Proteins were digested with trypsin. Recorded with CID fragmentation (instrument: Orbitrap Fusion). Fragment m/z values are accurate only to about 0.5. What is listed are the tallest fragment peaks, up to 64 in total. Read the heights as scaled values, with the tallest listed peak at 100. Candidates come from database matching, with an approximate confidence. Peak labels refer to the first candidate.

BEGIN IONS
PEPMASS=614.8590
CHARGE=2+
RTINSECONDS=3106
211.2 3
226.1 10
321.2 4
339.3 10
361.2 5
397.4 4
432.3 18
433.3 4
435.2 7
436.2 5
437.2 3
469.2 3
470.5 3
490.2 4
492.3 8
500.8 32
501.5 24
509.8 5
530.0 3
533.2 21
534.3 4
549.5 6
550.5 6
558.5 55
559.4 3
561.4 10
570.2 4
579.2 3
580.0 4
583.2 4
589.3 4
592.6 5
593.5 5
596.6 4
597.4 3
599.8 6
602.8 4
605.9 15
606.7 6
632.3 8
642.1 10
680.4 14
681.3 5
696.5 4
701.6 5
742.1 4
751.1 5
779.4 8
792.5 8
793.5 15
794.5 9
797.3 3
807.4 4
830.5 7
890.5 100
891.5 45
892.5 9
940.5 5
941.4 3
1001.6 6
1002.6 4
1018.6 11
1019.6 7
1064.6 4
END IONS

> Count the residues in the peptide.
11 residues long.

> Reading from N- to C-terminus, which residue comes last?
Lysine (K)

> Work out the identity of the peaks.
211.2 b2
321.2 b3-H2O
339.3 b3
397.4 y7^2+
432.3 y4
433.3 y4 isotope
500.8 y9-H2O^2+
509.8 y9^2+
549.5 b5
558.5 y10^2+
605.9 parent-H2O^2+
680.4 y6
681.3 y6 isotope
696.5 b6
793.5 y7
794.5 y7 isotope
890.5 y8
891.5 y8 isotope
1001.6 y9-NH3
1002.6 y9-NH3 isotope
1018.6 y9
1019.6 y9 isotope
1064.6 b10-H2O

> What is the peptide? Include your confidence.
LPQPIFTPSTK [99%]

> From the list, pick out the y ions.
y4, y6, y7, y8, y9 and y10.

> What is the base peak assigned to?
The ion at m/z 890.5 is y8, corresponding to the last 8 residues (PIFTPSTK), charge 1+.

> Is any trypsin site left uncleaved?
No.